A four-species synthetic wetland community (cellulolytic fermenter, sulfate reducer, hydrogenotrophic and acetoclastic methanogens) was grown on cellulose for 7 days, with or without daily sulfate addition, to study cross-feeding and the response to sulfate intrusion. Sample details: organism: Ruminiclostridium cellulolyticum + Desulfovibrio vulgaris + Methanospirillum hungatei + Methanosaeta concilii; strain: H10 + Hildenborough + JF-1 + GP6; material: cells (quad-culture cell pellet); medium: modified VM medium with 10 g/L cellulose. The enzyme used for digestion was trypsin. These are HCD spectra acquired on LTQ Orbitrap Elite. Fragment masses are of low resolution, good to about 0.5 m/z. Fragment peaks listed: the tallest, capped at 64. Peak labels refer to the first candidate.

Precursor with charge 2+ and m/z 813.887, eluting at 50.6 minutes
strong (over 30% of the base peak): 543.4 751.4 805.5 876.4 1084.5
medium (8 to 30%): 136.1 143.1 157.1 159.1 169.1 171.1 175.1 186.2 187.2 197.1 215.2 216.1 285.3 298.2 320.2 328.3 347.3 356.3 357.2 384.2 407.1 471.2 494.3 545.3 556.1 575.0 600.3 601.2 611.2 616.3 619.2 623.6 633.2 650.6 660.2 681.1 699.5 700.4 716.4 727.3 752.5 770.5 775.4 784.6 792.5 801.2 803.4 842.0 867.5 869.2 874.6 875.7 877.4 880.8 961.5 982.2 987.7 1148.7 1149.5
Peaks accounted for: 175.1 [y1 +R], 751.4 [y5], 1084.5 [y8 +SMD], 600.3 [y9^2 +D], 543.4 [b5], 876.4 [b8 +SMD], 157.1 [y1-H2O], 197.1 [b2-NH3], 186.2 [a2], 961.5 [a9], 136.1 [immonium Y], 159.1 [immonium W], 752.5 [y5 isotope]
Leading candidate: RGLTDSMDLYNWR
P(correct): 90%
Also possible: none
PTMs: none
Calculated monoisotopic mass: 1625.7620 Da
Source protein: Phage tail region protein (Ccel_1502, B8I228)
Residues the ladder does not order: R1-T4, S6-D8, L9-W12